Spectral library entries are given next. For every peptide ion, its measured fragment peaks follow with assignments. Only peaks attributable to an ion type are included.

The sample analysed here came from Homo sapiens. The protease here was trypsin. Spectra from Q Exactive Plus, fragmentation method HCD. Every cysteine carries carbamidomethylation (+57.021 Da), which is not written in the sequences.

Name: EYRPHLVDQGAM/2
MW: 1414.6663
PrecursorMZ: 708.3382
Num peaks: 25
101.071 353 immonium Q
102.056 213 a1
104.053 546 immonium M
110.071 253 immonium H
136.075 296 immonium Y
150.058 654 y1
301.114 390 internal DQG
372.150 220 internal DQGA
398.709 705 b6(2+)
448.244 384 b7(2+)
449.215 401 b3
496.747 283 b8-H2O(2+)
505.754 772 b8(2+)
560.778 201 b9-H2O(2+)
569.791 348 b9(2+)
589.290 272 b10-H2O(2+)
598.296 999 b10(2+)
633.812 206 b11(2+)
683.328 486 b5
768.413 268 a6
796.408 480 b6
867.482 256 a7
895.478 521 b7
1010.505 498 b8
1177.569 201 b10-H2O
Match probability: 99%

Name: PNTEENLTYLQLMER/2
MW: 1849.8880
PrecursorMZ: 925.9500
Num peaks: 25
101.071 112 immonium Q
136.076 79 immonium Y
175.119 556 y1
184.108 103 a2
212.103 852 b2
242.149 128 internal LQ
313.150 308 b3
405.212 84 internal YLQ
424.184 115 b4-H2O
435.201 100 y3
442.192 130 b4
548.286 243 y4
571.233 95 b5
668.254 125 b6-NH3
676.344 273 y5
685.280 112 b6
789.428 443 y6
916.941 93 parent-H2O(2+)
917.438 123 parent-NH3(2+)
952.487 623 y7
1053.542 999 y8
1166.613 366 y9
1280.663 563 y10
1409.709 472 y11
1538.741 236 y12
Match probability: 99%

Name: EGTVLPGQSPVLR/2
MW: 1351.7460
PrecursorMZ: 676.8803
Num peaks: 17
101.071 20 immonium Q
102.055 21 a1
175.118 106 y1
270.108 142 b3-H2O
283.139 21 internal PGQ
284.160 26 internal SPV
288.118 72 b3
359.191 73 a4
369.176 154 b4-H2O
387.187 64 b4
427.251 98 y8(2+)
482.258 27 b5-H2O
483.788 22 y9(2+)
571.352 49 y5
756.427 51 y7
853.487 999 y8
966.571 142 y9
Match probability: 99%